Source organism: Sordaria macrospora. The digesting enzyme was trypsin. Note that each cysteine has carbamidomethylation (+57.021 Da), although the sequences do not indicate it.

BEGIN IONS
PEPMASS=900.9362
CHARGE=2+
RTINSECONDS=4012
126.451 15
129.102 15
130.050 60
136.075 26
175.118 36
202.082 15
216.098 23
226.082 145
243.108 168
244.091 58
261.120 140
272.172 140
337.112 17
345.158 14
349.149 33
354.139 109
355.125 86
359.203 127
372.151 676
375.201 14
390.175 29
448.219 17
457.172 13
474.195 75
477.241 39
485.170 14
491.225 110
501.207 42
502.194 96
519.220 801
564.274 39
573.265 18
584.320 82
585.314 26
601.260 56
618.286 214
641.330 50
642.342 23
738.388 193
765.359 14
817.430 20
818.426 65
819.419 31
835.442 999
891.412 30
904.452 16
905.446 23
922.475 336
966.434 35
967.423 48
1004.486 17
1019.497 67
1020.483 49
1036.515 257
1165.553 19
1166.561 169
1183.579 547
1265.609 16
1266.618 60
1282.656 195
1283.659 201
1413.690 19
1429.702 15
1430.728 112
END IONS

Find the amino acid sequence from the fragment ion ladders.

The 2+ precursor at m/z 900.9362 corresponds to a neutral mass of 1799.858 Da.

The y ions, taken from the C-terminus, build up from water plus a proton (19.018):
y1 175.118: +156.100 = R
y2 272.172: +97.054 = P
y3 359.203: +87.031 = S
y5 584.320: +225.117 = a gap that may be P + Q (this step gives no order)
y6 641.330: +57.010 = G
y7 738.388: +97.058 = P
y8 835.442: +97.054 = P
y9 922.475: +87.033 = S
y10 1036.515: +114.040 = N
y11 1183.579: +147.064 = F
y12 1282.656: +99.077 = V
Beyond the last y ion, up to the whole peptide (MH+): 518.21 = an open gap

For the b series, read from the N-terminus and start from a proton (1.007):
b1 130.050: +129.043 = a mass that would fit E
b2 244.091: +114.041 = N
b3 372.151: +128.060 = Q
b4 519.220: +147.069 = F
b5 618.286: +99.066 = V
b6 765.359: +147.073 = F
b8 966.434: +201.075 = a gap that may be N + S (this step gives no order)

Result: (129.043 Da)NQFVFNSPPG(225.117 Da)SPR, incomplete where a mass is shown.

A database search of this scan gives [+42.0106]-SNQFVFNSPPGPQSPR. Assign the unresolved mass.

The gap of 129.043 is [+42.0106]-S, calculated 129.043.
The gap of 225.117 is PQ, calculated 225.111.
Whole peptide: calculated 1799.859 Da, measured 1799.858.

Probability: 99%
Peak labels: 175.118 = y1+; 272.172 = y2+; 359.203 = y3+; 584.320 = y5+; 641.330 = y6+; 738.388 = y7+; 835.442 = y8+; 922.475 = y9+; 1036.515 = y10+; 1183.579 = y11+; 1282.656 = y12+; 1429.702 = y13+; 130.050 = b1+; 244.091 = b2+; 372.151 = b3+; 519.220 = b4+; 618.286 = b5+; 765.359 = b6+; 966.434 = b8+; 817.430 = y8-H2O+; 818.426 = y8-NH3+; 904.452 = y9-H2O+; 905.446 = y9-NH3+; 1019.497 = y10-NH3+; 1166.561 = y11-NH3+; 1265.609 = y12-NH3+; 226.082 = b2-H2O+; 354.139 = b3-H2O+; 355.125 = b3-NH3+; 501.207 = b4-H2O+; 502.194 = b4-NH3+; 601.260 = b5-NH3+; 216.098 = a2+; 491.225 = a4+; 202.082 = internal NS; 243.108 = internal NQ; 349.149 = internal FNS; 375.201 = internal QFV; 390.175 = internal NQF; 448.219 = internal VFNS; 564.274 = internal PPGPQS; 1283.659 = y12+ M+1